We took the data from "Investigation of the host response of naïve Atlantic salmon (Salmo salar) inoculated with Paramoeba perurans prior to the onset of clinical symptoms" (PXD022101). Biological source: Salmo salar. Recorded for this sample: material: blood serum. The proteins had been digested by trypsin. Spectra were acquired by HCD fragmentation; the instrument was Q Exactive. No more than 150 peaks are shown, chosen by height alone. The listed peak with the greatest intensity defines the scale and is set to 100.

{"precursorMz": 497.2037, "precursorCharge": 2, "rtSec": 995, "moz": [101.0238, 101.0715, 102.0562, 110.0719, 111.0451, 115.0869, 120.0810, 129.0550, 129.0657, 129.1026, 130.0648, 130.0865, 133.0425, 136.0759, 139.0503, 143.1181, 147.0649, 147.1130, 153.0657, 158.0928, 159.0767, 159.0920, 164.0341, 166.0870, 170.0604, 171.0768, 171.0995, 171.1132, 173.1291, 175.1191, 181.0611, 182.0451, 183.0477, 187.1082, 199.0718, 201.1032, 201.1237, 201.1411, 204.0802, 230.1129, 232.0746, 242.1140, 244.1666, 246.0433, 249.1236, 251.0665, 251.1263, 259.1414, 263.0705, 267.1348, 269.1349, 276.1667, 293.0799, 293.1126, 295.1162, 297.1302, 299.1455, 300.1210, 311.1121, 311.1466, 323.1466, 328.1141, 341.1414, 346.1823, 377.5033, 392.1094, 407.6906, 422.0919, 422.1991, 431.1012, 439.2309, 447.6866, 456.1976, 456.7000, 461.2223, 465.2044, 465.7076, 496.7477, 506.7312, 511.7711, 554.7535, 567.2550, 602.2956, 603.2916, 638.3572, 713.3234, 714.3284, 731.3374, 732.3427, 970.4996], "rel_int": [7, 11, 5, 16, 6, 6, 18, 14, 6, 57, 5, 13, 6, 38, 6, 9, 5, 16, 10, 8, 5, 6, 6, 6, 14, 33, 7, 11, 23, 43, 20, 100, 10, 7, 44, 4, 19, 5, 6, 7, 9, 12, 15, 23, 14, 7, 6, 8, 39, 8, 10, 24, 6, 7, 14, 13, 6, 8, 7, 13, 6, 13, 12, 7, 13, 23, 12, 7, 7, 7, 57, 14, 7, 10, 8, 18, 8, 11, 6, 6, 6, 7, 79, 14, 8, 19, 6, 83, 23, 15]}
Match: DM[Oxidation]EYYTR
Estimated probability: 99%
Monoisotopic mass: 992.3909 Da
Intensity explained: 38%
Protein match: EGF-like domain-containing protein (LOC106606371, A0A1S3S0Q1)
What each peak is: 731.3374 y5, 602.2956 y4, 439.2309 y3, 199.0718 b2-CH4SO, 175.1191 y1, 263.0705 b2, 136.0759 immonium Y, 276.1667 y2, 392.1094 b3, 732.3427 y5 iso1, 713.3234 y5-H2O, 465.2044 p-CH4SO^2+, 328.1141 b3-CH4SO, 465.7076 p-CH4SO^2+ iso1, 259.1414 y2-NH3, 158.0928 y1-NH3, 714.3284 y5-H2O iso1, 102.0562 immonium E